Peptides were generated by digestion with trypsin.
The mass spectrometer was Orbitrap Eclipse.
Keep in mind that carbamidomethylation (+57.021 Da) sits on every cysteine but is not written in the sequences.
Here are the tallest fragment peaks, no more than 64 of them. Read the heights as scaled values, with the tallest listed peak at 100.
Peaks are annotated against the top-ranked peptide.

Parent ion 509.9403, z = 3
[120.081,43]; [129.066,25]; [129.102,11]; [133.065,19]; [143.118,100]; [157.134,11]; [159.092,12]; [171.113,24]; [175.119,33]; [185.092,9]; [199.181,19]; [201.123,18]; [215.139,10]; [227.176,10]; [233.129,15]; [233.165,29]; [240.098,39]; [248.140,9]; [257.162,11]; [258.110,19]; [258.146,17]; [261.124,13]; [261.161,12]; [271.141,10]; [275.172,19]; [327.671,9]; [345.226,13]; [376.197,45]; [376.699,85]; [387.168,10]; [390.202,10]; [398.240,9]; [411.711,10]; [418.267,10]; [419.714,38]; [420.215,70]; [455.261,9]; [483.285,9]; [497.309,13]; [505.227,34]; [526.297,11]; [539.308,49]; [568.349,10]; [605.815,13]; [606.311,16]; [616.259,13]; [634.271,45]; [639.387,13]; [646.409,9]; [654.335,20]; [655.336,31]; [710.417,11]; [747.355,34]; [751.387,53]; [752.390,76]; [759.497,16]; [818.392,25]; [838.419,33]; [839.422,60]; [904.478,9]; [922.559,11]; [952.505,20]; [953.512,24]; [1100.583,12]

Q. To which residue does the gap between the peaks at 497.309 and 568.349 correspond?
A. The difference is 71.040, which corresponds to alanine (A), residue mass 71.037.

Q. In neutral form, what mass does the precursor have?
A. Evaluating 3 × (m/z − 1.00728) gives 1526.799 Da.

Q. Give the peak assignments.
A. 275.172: y2 +QK, 390.202: y3 +D, 505.227: y4 +D, 634.271: y5 +E, 747.355: y6 +L, 818.392: y7 +A, 227.176: b2 +LL, 497.309: b5 +AQA, 568.349: b6 +A, 639.387: b7 +A, 710.417: b8 +A, 129.102: y1-H2O, 257.162: y2-H2O, 258.146: y2-NH3, 616.259: y5-H2O, 199.181: a2

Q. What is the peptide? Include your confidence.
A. LLAQAAAAALEDDQK (confident, 99%)
Apparently also in the isolation window: GLEQFLSPDGHAVR, charge 3, m/z 509.26; its peaks: 171.113: b2, 175.119: y1, 345.226: y3, 539.308: y5, 654.335: y6, 751.387: y7, 838.419: y8